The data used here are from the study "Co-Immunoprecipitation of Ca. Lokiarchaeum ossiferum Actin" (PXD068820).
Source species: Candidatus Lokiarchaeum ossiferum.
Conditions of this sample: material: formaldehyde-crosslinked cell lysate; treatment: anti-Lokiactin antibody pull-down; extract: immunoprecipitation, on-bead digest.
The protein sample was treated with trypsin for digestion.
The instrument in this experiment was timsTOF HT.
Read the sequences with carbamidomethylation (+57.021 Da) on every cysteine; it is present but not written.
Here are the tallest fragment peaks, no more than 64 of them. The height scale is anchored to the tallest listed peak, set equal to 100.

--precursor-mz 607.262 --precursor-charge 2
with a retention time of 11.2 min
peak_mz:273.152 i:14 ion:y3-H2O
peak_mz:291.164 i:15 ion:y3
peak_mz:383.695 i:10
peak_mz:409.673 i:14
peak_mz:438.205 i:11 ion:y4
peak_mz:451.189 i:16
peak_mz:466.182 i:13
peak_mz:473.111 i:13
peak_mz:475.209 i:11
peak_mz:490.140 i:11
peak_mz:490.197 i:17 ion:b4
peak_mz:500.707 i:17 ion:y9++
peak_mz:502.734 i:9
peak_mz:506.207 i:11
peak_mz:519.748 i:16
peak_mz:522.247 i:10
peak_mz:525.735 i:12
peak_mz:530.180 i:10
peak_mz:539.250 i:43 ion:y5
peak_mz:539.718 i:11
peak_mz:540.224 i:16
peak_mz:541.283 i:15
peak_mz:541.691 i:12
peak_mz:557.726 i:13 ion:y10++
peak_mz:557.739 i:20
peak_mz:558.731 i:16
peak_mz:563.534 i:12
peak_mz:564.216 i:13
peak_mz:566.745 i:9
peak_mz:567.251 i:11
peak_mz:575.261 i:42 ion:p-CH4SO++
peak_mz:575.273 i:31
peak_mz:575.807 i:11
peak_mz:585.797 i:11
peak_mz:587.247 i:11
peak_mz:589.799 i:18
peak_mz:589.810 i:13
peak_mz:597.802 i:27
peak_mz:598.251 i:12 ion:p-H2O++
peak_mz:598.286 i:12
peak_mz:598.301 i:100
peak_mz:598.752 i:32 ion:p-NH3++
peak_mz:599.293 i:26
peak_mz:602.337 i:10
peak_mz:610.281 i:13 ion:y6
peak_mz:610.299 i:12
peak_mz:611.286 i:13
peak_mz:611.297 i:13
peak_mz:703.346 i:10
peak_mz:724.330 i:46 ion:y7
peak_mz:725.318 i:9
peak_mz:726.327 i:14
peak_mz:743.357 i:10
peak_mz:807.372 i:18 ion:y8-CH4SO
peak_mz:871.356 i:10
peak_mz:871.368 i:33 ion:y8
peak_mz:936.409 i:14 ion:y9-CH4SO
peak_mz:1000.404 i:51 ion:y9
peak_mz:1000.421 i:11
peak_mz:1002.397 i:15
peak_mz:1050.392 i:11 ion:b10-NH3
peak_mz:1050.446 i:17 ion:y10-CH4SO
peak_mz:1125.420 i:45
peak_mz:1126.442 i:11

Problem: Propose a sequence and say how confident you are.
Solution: VNEM[Oxidation]NATM[Oxidation]GSK, 99%

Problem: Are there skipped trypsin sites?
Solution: No.

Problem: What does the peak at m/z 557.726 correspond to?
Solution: That peak, m/z 557.726, is y10++: the last 10 residues (NEMNATMGSK), charge 2+.

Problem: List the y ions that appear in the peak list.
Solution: y3, y4, y5, y6, y7, y8, y9 and y10.

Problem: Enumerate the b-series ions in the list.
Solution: b4.